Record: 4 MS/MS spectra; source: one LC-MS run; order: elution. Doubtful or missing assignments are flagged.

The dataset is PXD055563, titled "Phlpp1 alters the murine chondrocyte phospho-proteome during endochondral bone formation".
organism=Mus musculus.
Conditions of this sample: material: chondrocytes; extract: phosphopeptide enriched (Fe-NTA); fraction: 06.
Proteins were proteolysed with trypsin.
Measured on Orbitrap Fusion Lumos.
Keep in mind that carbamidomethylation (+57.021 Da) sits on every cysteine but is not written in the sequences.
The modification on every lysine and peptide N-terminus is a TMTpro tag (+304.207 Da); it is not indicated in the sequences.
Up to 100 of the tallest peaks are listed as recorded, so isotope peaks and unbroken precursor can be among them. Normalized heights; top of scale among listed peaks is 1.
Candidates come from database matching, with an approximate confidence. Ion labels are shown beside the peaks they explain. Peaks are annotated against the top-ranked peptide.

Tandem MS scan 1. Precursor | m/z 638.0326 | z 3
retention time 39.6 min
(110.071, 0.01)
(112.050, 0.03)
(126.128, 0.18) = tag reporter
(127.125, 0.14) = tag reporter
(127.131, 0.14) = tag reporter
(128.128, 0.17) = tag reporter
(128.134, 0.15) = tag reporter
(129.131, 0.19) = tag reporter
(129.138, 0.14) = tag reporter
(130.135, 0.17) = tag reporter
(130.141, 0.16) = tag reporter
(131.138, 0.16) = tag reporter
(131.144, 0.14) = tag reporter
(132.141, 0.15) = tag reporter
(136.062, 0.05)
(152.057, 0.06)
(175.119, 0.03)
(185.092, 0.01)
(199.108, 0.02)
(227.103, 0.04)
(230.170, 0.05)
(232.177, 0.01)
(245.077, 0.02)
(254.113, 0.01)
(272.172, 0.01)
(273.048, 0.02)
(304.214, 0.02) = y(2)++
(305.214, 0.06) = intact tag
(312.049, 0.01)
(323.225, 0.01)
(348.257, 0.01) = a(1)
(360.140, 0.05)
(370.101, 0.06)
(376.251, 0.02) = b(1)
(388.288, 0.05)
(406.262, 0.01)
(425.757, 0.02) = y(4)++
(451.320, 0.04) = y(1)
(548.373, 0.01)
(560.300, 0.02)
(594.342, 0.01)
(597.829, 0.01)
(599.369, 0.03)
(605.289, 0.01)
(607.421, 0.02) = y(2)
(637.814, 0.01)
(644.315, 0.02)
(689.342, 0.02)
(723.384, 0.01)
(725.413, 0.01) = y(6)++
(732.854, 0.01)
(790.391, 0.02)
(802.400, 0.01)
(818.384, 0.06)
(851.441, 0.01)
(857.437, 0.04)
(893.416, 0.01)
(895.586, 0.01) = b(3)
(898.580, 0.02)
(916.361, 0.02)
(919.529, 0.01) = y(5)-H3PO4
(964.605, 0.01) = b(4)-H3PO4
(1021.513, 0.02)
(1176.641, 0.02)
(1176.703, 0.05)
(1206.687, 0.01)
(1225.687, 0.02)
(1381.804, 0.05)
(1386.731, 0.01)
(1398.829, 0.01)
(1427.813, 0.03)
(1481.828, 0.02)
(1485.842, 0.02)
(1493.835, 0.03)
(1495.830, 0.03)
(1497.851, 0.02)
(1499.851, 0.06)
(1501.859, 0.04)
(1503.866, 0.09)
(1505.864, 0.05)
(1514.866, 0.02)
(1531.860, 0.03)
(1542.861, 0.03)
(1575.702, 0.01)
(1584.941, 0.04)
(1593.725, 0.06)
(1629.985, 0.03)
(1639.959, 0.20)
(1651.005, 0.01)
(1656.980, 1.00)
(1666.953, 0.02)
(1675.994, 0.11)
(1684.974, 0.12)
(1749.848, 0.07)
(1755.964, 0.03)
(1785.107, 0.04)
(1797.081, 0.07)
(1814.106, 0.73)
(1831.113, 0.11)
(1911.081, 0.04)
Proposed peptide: ASKS(+79.97)QDRK (confidence 90%)
Calculated monoisotopic mass: 1911.0761 Da
Precursor error: -0.0 ppm
Residues the ladder does not order: Q5-D6

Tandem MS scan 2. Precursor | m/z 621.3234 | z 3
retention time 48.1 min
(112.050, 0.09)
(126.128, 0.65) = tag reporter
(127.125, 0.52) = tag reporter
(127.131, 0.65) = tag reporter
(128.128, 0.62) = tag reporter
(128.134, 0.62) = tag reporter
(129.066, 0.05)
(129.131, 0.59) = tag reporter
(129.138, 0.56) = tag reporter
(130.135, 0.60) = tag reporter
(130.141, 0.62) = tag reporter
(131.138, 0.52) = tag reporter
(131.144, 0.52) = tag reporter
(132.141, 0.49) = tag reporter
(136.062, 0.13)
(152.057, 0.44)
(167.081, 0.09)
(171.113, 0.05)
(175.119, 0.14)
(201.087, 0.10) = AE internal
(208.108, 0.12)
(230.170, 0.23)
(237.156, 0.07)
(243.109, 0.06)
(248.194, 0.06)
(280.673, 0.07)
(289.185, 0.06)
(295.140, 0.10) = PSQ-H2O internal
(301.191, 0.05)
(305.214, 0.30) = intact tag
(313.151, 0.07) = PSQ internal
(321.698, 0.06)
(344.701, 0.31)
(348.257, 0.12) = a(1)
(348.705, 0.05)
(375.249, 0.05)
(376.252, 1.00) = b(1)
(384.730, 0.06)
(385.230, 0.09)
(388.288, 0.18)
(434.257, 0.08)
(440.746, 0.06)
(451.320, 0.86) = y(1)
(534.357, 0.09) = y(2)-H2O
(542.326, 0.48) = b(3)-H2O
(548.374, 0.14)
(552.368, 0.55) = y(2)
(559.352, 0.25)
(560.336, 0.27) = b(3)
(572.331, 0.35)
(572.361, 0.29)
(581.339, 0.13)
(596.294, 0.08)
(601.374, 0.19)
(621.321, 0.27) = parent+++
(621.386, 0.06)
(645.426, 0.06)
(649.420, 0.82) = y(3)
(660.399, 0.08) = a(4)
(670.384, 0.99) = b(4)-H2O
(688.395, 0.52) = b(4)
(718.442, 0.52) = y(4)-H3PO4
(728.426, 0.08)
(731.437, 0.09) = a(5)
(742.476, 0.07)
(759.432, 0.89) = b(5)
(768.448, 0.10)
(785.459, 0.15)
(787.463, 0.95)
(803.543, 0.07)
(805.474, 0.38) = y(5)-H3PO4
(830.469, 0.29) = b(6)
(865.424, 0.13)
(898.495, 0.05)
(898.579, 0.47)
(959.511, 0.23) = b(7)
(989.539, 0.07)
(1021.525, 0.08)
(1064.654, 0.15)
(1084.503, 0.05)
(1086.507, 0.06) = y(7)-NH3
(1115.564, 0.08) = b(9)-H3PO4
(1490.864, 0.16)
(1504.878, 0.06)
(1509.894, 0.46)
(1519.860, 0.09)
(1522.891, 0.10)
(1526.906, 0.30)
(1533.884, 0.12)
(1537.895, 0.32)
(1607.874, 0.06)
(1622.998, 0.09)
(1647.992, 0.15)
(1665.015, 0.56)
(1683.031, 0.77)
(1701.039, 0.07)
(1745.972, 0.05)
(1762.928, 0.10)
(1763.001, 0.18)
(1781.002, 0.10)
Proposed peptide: APSQAAESS(+79.97)PTK (confidence 95%); APSQAAES(+79.97)SPTK (confidence 5%)
The fragments leave the site open.
Calculated monoisotopic mass: 1860.9480 Da
Precursor error: +0.2 ppm
Residues the ladder does not order: P2-S3, S8-S9

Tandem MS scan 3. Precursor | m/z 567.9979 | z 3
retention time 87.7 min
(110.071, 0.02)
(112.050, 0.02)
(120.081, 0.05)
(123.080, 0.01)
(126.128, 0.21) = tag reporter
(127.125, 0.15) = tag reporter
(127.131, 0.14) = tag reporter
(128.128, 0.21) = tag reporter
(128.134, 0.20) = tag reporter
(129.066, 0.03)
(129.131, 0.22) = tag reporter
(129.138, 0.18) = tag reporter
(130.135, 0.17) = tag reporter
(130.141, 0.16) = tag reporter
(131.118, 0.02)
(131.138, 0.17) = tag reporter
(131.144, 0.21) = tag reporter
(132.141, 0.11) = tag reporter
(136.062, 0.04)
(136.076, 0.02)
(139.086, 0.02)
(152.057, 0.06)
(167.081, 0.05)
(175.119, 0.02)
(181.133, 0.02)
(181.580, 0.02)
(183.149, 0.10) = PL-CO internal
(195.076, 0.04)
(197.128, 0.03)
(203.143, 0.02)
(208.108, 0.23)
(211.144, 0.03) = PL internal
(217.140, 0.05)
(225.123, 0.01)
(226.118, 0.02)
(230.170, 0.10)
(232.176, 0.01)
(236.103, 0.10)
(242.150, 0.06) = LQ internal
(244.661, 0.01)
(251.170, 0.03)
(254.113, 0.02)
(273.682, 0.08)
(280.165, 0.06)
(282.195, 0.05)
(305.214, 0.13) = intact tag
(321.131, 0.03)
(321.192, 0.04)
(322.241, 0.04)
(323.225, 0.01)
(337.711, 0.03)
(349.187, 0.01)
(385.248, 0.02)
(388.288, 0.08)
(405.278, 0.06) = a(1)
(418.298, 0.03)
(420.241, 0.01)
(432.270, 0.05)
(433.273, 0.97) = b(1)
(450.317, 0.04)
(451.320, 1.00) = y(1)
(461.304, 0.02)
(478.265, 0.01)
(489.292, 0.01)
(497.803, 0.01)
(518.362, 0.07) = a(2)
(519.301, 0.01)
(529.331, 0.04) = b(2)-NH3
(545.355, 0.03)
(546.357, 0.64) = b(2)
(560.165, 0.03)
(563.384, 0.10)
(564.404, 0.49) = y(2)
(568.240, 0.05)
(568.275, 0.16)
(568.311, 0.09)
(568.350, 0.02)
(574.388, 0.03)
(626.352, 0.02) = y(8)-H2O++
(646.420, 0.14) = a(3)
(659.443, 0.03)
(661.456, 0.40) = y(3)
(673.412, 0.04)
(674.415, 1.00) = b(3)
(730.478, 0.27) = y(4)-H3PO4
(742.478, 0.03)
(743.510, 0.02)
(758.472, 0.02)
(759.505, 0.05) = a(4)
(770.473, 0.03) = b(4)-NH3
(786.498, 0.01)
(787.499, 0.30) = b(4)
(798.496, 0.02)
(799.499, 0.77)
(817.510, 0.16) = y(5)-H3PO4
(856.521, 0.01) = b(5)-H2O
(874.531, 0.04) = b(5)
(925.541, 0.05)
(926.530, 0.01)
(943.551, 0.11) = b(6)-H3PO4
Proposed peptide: QLQLSS(+79.97)PLK (confidence 98%)
Calculated monoisotopic mass: 1700.9723 Da
Precursor error: -0.3 ppm
Residues the ladder does not order: none

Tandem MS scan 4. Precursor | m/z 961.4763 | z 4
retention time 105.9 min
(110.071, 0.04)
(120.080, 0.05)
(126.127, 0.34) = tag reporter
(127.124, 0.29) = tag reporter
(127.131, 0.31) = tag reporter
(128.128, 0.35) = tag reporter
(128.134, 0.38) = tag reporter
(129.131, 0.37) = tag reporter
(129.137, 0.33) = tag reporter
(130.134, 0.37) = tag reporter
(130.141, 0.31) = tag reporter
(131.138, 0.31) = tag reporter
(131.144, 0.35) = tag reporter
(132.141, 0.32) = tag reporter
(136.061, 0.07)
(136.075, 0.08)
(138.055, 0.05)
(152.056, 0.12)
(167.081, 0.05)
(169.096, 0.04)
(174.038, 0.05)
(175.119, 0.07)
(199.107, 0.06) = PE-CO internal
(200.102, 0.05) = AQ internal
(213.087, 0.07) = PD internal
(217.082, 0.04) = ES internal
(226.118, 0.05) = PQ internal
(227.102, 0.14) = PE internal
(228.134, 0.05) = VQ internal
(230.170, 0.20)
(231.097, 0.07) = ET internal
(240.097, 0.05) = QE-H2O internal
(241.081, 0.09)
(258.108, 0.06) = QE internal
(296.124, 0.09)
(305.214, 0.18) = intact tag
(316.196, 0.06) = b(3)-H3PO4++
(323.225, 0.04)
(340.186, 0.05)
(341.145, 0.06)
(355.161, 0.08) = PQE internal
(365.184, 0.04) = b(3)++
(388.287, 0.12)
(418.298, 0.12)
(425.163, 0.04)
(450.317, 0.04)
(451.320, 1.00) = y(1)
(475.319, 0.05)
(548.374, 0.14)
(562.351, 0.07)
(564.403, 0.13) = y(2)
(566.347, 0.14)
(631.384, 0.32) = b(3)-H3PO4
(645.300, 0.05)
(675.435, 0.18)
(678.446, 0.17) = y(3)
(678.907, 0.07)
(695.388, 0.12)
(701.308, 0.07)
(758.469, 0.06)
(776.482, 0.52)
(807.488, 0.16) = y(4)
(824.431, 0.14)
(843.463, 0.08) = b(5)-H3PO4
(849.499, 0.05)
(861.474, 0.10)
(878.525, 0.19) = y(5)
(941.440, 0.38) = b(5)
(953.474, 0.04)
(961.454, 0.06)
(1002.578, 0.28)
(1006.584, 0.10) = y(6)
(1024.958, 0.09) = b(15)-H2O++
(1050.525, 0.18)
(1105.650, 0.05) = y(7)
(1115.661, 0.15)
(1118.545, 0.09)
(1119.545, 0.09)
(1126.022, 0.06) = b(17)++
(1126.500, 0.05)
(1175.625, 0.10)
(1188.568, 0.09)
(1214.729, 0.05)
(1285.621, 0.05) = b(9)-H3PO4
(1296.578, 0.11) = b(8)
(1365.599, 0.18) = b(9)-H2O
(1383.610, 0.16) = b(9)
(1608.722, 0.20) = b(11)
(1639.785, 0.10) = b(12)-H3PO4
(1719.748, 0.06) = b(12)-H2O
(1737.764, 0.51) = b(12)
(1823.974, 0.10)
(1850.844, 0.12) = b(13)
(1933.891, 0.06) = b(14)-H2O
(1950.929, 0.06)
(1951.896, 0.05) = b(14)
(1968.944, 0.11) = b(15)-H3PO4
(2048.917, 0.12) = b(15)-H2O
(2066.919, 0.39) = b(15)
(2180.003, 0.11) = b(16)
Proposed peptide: RST(+79.97)PDPEESPQELTDLAQETEVQAENIK (confidence 55%); RS(+79.97)TPDPEESPQELTDLAQETEVQAENIK (confidence 40%)
The fragments leave the site open.